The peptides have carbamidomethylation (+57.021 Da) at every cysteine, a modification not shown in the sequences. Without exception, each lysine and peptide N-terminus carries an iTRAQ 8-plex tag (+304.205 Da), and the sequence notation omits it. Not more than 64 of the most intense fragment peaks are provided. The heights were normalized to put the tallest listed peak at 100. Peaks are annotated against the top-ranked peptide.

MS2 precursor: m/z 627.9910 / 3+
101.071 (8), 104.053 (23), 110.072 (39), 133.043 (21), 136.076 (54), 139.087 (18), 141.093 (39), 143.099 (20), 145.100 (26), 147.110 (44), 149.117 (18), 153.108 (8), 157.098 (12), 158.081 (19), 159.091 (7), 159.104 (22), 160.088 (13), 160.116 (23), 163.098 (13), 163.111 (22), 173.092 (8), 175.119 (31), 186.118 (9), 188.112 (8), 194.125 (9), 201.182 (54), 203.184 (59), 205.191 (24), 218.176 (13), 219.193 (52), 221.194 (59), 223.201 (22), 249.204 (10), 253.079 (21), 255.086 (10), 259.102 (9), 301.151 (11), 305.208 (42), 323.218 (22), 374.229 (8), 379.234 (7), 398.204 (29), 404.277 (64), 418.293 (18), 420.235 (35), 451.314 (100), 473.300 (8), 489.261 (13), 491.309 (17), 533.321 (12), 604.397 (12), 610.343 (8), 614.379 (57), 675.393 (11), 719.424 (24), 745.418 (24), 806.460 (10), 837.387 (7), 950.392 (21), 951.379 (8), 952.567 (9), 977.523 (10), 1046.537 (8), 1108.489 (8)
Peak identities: 451.314 [y1], 404.277 [b1], 614.379 [y2], 136.076 [Y immonium], 719.424 [b4], 745.418 [y3], 104.053 [M immonium], 133.043 [C(cam) immonium], 491.309 [b2], 604.397 [b3], 977.523 [b7], 806.460 [b5], 259.102 [internal SNG], 473.300 [b2-H2O]
Leading candidate: VSLDSNGCMYK [99%]
Mods: only the fixed ones | Share of listed intensity explained: 30% | Cleavages seen: 9 of 10 | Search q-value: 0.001 | Measured neutral mass: 1880.951 Da | Order not fixed by the main ion series: N6-G7

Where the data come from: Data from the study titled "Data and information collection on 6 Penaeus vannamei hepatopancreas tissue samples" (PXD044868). Taxonomy: Penaeus vannamei. Sample details: material: hepatopancreas; treatment: white spot syndrome virus infection; time: 12 h post infection. The peptides come from proteins digested with trypsin. Instrument for these spectra: Q Exactive HF.